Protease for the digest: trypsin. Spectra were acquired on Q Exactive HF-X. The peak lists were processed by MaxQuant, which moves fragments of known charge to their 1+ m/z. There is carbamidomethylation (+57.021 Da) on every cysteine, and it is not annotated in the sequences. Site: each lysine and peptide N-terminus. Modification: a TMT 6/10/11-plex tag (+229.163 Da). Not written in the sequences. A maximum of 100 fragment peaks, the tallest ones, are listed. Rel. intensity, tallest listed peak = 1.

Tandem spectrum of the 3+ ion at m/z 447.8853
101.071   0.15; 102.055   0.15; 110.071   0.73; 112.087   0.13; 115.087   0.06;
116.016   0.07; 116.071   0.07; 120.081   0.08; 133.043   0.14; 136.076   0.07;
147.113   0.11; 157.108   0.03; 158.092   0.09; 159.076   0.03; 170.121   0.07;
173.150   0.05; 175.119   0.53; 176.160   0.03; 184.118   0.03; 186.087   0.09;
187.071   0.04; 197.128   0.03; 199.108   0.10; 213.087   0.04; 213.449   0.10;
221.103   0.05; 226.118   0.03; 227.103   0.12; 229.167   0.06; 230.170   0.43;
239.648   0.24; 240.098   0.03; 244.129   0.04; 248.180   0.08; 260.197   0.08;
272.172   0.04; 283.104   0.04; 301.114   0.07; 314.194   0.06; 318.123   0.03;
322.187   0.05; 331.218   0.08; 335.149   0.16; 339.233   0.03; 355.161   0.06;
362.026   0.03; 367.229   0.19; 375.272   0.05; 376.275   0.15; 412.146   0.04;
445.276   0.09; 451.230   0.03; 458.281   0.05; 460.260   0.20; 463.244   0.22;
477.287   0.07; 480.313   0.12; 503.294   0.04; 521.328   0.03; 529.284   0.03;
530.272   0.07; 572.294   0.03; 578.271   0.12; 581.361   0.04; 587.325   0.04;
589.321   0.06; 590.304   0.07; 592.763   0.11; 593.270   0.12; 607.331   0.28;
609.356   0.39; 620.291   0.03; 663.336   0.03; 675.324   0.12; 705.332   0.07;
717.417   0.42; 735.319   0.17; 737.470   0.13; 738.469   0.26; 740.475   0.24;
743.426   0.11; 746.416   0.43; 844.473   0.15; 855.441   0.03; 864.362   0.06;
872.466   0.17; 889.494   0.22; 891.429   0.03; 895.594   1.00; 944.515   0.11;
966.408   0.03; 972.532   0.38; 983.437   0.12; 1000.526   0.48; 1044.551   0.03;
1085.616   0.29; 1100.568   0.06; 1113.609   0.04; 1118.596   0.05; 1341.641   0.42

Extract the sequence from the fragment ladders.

Precursor (3+) at m/z 447.8853: neutral mass 1340.634 Da.

y ions, from the C-terminus, starting at water plus a proton (19.018):
y1 175.119: +156.101 = R
y2 331.218: +156.099 = R
y4 607.331: +276.113 = a gap (could be E + F, in either order)
y ion 983.437: +376.106 = a gap of unknown composition
Gap between the last y ion and the whole peptide (MH+): 358.20 = E with the terminal +229.16

From a start of one proton (1.007), the b ions read from the N-terminal end:
b2 460.260: +459.253 = a gap (could be E + T, or M + V, after taking off the terminal +229.16, in either order)
b3 620.291: +160.031 = C(+57.02)
b4 735.319: +115.028 = D
b5 864.362: +129.043 = E
MH+ less water exceeds the last b ion by 459.27, corresponding to a gap of unknown composition

Joining the ladders at b 460.260 and y 983.437: 101.05 = T
Joining the ladders at b 864.362 and y 331.218: 147.07 = F

Match: ETCDEFRR, calculated mass 1340.635 Da.

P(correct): 0.99
Fragment annotation:
175.12  y1+
230.17  whole tag
1341.64  precursor+
607.33  y4+
239.65  y3++
460.26  b2+
735.32  b4+
102.06  imm(E)
133.04  imm(C(cam))
112.09  imm(R-NH3)
983.44  y7+
158.09  y1-NH3+
120.08  imm(F)
331.22  y2+
590.30  y4-NH3+
705.33  y5-NH3+
864.36  b5+
314.19  y2-NH3+
589.32  y4-H2O+
966.41  y7-NH3+
620.29  b3+
157.11  y1-H2O+